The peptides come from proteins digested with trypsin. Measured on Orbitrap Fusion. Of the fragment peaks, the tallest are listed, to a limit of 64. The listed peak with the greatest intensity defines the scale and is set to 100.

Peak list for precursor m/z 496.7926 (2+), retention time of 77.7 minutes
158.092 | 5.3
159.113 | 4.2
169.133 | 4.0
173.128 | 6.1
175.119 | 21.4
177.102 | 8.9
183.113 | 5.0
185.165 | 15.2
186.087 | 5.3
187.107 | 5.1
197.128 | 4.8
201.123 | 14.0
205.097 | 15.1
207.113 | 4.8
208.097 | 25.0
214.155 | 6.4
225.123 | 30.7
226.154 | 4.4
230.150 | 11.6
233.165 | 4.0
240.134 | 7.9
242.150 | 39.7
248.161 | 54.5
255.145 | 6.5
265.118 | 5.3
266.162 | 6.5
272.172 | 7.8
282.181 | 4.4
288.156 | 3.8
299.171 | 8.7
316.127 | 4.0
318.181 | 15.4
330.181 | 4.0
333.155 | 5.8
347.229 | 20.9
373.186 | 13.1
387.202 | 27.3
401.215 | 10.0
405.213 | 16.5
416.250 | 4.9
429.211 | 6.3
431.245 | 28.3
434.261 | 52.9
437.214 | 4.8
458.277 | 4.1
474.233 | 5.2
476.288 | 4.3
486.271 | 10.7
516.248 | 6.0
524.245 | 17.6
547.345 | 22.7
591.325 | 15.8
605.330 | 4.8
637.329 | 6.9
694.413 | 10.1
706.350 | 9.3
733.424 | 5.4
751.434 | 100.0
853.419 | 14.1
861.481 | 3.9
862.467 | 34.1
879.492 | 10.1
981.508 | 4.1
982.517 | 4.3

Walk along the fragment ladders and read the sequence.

Precursor at m/z 496.7926 and 2+, hence neutral mass 991.571 Da.

y series read C-terminus first; origin at water plus a proton (19.018):
y2 248.161: +229.143 = a mass that would fit K + T
y3 347.229: +99.068 = V
y4 434.261: +87.032 = S
y5 547.345: +113.084 = L/I
y6 694.413: +147.068 = F
y7 751.434: +57.021 = G
y8 879.492: +128.058 = Q
Last y ion to MH+: 113.09 = L/I

b series, reading in from the N-terminus, initial value a proton (1.007):
b2 242.150: +241.143 = a mass that would fit L/I + Q
b3 299.171: +57.021 = G

That gives LQGFLSV<229.143>; these steps do not settle the rest. Leu and Ile weigh the same, so both are written L.

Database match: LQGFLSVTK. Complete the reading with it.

- TK: calculated 229.143, observed 229.143
Total: 991.570 Da calculated, 991.571 Da from the precursor.

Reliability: 0.99
Identified fragments:
mz,ion
158.092,internal QG-CO
159.113,internal SV-CO
173.128,internal LS-CO
177.102,internal GF-CO
183.113,internal LS-H2O
186.087,internal QG
187.107,internal SV
201.123,internal LS
205.097,internal GF
214.155,a2
225.123,b2-NH3
230.150,y2-H2O
242.150,b2
248.161,y2
288.156,internal SVT
299.171,b3
318.181,internal GFL
333.155,internal QGF
347.229,y3
405.213,internal GFLS
416.250,y4-H2O
429.211,b4-NH3
431.245,y8-H2O++
434.261,y4
547.345,y5
694.413,y6
733.424,y7-H2O
751.434,y7
861.481,y8-H2O
862.467,y8-NH3
879.492,y8